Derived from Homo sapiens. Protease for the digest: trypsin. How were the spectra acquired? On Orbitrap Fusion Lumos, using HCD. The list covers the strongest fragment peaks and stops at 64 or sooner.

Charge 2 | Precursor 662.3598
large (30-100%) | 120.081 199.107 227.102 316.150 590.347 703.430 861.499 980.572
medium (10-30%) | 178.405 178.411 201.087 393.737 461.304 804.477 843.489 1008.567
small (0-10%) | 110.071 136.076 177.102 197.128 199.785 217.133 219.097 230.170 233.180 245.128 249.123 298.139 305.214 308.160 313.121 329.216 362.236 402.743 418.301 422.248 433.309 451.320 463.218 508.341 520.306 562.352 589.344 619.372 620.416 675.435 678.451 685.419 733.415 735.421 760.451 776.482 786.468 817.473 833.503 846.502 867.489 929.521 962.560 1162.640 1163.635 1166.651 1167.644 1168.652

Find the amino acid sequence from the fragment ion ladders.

Precursor at m/z 662.3598 and 2+, hence neutral mass 1322.705 Da.

The y ladder begins at 19.018 (water plus a proton) and is read from the C-terminus:
y2 219.097: +200.079 = perhaps A + E (order unknown)
y3 316.150: +97.053 = P
y4 463.218: +147.068 = F
Mass difference, last y ion to MH+: 860.49 = an open gap

Start at 1.007 (a proton) and follow the b series from the N-terminus:
b1 362.236: +361.229 = G with the terminal +304.21
b2 461.304: +99.068 = V
b3 590.347: +129.043 = E
b4 703.430: +113.083 = L/I
b5 804.477: +101.047 = T
b6 861.499: +57.022 = G
b7 1008.567: +147.068 = F
(MH+ - H2O) less the final b ion: 297.13 = an open gap

The steps fix [TMTpro]-GVELTGFP<gap 200.079>, where a mass stands for residues that they leave open. Read L as L or I.

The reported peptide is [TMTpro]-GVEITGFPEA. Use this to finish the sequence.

The gap of 200.079 is EA, calculated 200.080.
The whole peptide comes to 1322.704 Da, against 1322.705 measured.

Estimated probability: 99%
Assigned peaks: {"imm(F)": 120.081, "internal PE-CO": 199.107, "y2-H2O": 201.087, "internal FP-CO": 217.133, "y2": 219.097, "internal PE": 227.102, "internal FP": 245.128, "y3-H2O": 298.139, "tag ion": 305.214, "y3": 316.150, "b1": 362.236, "a2": 433.309, "b2": 461.304, "y4": 463.218, "a3": 562.352, "b3": 590.347, "a4": 675.435, "b4-H2O": 685.419, "b4": 703.430, "a5": 776.482, "b5-H2O": 786.468, "b5": 804.477, "a6": 833.503, "b6-H2O": 843.489, "b6": 861.499, "a7": 980.572, "b7": 1008.567}